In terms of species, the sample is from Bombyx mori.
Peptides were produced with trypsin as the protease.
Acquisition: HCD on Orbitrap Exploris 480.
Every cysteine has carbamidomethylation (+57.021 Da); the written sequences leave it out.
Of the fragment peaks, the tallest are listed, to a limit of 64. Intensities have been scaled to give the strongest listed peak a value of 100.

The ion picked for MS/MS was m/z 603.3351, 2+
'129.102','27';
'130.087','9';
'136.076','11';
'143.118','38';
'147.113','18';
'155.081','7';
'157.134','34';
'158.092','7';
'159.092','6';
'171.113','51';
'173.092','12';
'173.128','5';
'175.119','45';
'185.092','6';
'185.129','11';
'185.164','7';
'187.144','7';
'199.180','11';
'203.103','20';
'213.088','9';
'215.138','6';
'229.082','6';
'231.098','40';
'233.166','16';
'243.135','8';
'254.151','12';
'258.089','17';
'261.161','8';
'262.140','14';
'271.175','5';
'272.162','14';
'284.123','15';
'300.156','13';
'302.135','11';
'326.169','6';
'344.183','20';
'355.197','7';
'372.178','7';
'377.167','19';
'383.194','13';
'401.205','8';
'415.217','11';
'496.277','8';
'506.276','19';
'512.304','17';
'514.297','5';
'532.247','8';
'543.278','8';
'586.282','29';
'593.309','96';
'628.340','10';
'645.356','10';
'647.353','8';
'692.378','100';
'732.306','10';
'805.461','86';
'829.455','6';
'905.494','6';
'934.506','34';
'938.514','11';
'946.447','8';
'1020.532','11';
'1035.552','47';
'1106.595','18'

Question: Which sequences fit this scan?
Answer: VATELVSSMLR
Chance of being right: 0.90
Other candidates: n/a

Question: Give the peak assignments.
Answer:
m/z 175.119: y1
m/z 506.276: y4
m/z 593.309: y5
m/z 692.378: y6
m/z 805.461: y7
m/z 934.506: y8
m/z 1035.552: y9
m/z 1106.595: y10
m/z 171.113: b2
m/z 272.162: b3
m/z 401.205: b4
m/z 158.092: y1-NH3
m/z 271.175: y2-NH3
m/z 254.151: b3-H2O
m/z 383.194: b4-H2O
m/z 496.277: b5-H2O
m/z 143.118: a2
m/z 155.081: AT-H2O internal
m/z 173.092: AT internal
m/z 203.103: TE-CO internal
m/z 213.088: TE-H2O internal
m/z 215.138: EL-CO internal
m/z 231.098: TE internal
m/z 243.135: EL internal
m/z 284.123: ATE-H2O internal
m/z 302.135: ATE internal
m/z 326.169: TEL-H2O internal
m/z 344.183: TEL internal
m/z 415.217: ATEL internal

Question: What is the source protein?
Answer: Maestro heat-like repeat-containing protein family member 1 (A0A8R2LUN3), residues 87 to 97.

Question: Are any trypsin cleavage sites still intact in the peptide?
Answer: None.

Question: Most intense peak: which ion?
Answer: The m/z 692.378 peak is y6, meaning the last 6 residues (VSSMLR), charge 1+.

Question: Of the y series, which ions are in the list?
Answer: y1, y4, y5, y6, y7, y8, y9 and y10.